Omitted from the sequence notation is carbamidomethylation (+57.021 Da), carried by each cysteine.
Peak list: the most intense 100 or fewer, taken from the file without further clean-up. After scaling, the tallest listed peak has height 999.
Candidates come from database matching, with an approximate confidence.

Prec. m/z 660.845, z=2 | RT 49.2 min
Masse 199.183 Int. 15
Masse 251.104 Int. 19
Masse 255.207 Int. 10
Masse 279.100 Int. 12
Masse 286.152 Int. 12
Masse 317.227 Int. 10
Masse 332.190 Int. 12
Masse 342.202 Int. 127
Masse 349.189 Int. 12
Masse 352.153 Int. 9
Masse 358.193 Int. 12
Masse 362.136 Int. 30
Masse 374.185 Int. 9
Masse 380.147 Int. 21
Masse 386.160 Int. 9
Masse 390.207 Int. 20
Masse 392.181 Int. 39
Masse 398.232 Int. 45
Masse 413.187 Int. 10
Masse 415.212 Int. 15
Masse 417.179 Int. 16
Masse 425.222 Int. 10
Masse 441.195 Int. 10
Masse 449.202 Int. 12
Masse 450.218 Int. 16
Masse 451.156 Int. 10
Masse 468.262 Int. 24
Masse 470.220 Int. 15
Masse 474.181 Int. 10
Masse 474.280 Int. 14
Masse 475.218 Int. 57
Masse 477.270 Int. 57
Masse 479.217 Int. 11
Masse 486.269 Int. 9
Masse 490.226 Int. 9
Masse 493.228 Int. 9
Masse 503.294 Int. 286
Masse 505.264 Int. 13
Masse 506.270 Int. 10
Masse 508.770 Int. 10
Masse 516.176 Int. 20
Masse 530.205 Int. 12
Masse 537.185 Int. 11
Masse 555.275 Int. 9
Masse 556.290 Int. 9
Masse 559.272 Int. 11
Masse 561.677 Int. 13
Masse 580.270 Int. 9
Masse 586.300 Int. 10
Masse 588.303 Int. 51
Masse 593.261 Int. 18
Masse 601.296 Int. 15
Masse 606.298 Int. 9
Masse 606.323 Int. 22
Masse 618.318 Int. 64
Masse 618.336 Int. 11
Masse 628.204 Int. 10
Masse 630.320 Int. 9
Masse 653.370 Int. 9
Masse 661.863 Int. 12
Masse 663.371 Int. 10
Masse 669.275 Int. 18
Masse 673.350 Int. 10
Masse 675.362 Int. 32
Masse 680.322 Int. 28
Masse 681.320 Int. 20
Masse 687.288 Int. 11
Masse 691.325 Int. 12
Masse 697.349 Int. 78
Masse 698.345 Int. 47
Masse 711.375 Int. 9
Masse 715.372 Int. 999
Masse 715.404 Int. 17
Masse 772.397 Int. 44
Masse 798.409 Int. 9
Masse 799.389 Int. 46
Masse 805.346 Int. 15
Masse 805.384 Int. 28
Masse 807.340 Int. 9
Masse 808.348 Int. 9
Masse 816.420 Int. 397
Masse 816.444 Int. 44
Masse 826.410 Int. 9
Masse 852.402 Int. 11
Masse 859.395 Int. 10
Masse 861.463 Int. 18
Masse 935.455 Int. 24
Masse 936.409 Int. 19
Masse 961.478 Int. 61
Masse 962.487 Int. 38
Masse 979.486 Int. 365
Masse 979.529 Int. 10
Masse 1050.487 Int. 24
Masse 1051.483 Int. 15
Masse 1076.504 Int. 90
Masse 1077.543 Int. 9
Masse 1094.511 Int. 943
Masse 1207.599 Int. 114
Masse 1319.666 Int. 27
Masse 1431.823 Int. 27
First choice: IIDYTPDLSQR
Est. probability: 99%
Mods: none | Formula: C58H93N15O20 | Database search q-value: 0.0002 | Residues whose order the peaks leave open: S9-R11
Peaks accounted for:
a2: 199.18
DY-CO internal: 251.10
DY internal: 279.10
y2-NH3: 286.15
b3: 342.20
y6-H2O^2: 349.19
y6^2: 358.19
DYT-H2O internal: 362.14
DYT internal: 380.15
y3: 390.21
IDY internal: 392.18
a4: 477.27
y4-NH3: 486.27
IDYT internal: 493.23
y4: 503.29
b4: 505.26
b5-H2O: 588.30
y5-NH3: 601.30
y5: 618.32
y6: 715.37
y7-H2O: 798.41
y7-NH3: 799.39
y7: 816.42
y8-H2O: 961.48
y8-H2O iso1: 962.49
y8: 979.49
y9-H2O: 1076.50
y9: 1094.51
y10: 1207.60

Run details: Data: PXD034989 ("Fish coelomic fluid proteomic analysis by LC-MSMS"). Digestion was done with trypsin. Run on timsTOF Pro.